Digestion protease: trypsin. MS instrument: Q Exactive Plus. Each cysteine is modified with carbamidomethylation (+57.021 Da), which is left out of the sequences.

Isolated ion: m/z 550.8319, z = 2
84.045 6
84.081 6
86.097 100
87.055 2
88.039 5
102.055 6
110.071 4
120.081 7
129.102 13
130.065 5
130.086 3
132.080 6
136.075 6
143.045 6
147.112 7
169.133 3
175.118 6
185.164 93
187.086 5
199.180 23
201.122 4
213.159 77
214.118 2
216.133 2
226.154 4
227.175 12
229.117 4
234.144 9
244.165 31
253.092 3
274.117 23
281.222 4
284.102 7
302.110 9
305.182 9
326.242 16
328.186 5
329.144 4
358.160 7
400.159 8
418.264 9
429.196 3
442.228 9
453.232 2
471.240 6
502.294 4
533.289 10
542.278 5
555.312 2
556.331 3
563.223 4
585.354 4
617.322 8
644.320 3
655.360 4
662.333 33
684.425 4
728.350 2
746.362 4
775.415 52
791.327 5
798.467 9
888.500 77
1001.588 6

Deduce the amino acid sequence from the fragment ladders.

The precursor ion (m/z 550.8319, charge 2+) has a neutral mass of 1099.649 Da.

y series, read from the C-terminus, beginning at water plus a proton (19.018):
y1 147.112: +128.094 = K
y2 234.144: +87.032 = S
y3 305.182: +71.038 = A
y4 418.264: +113.082 = L/I
y5 533.289: +115.025 = D
y6 662.333: +129.044 = E
y7 775.415: +113.082 = L/I
y8 888.500: +113.085 = L/I
y9 1001.588: +113.088 = L/I
From the final y ion to the whole peptide (MH+): 99.07 = V

The b series goes from the N-terminus, and its starting value is a proton (1.007):
b2 213.159: +212.152 = tentatively L/I + V, order unknown
b3 326.242: +113.083 = L/I

Assigned peptide VLLLEDLASK, theoretical mass 1099.649 Da. The masses do not tell L from I, so that choice is not read from the ladders.

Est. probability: 99%
Ions assigned: imm(L/I) at 86.097; a2 at 185.164; b2 at 213.159; y8 at 888.500; y7 at 775.415; y6 at 662.333; internal LL-CO at 199.180; b3 at 326.242; y1-H2O at 129.102; internal LL at 227.175; y5 at 533.289; y3 at 305.182; y4 at 418.264; y2 at 234.144; y1 at 147.112; internal LED at 358.160; internal LLED at 471.240; imm(E) at 102.055; imm(E-H2O) at 84.045; y9 at 1001.588; imm(K-NH3) at 84.081; imm(D) at 88.039; internal DL at 229.117; internal DL-CO at 201.122; y6-H2O at 644.320; internal EDLA at 429.196; y1-NH3 at 130.086; y2-H2O at 216.133